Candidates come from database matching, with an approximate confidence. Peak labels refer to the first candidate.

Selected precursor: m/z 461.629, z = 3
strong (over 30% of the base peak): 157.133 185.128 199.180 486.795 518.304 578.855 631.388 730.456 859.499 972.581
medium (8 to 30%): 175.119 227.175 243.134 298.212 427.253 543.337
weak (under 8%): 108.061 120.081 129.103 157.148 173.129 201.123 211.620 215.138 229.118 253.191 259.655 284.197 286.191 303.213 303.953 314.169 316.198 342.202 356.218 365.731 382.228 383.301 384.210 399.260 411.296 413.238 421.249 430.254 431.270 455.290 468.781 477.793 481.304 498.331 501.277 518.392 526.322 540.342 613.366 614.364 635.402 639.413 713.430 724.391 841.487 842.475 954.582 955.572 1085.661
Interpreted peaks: y1 +R = 175.12, y2 +K = 303.21, y3 +Q = 431.27, y4 +S = 518.30, y4++ = 259.66, y5 +L = 631.39, y5++ = 316.20, y6 +V = 730.46, y6++ = 365.73, y7 +E = 859.50, y7++ = 430.25, y8 +L = 972.58, y8++ = 486.80, y9 +L = 1085.66, y9++ = 543.34, y10++ +A = 578.86, y11++ +I = 635.40, b2 +LI = 227.18, b3 +A = 298.21, b4 +L = 411.30, y2-NH3 = 286.19, y4-NH3 = 501.28, y5-NH3 = 614.36, y6-NH3 = 713.43, y7-H2O = 841.49, y7-NH3 = 842.48, y7-H2O++ = 421.25, y8-H2O++ = 477.79, a2 = 199.18, a4 = 383.30, int(IA-CO) = 157.13, int(LS-CO) = 173.13, int(IA) = 185.13, int(LS) = 201.12, int(LE-CO) = 215.14, int(EV) = 229.12, int(LE) = 243.13, int(LEV) = 342.20, int(LLE) = 356.22, int(ALLE) = 427.25
Leading candidate: LIALLEVLSQKR (0.99)
Modified residues: none
Chemical formula: C63H115N17O17
Calculated monoisotopic mass: 1381.8657 Da
Matched intensity: 93%
Bond coverage: 11 of 11
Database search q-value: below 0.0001
Measured neutral mass: 1381.865 Da

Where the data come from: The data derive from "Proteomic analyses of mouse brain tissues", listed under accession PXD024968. Organism of origin: Mus musculus. Protein cleavage by trypsin. Fragment spectra were generated by HCD and measured on Q Exactive HF.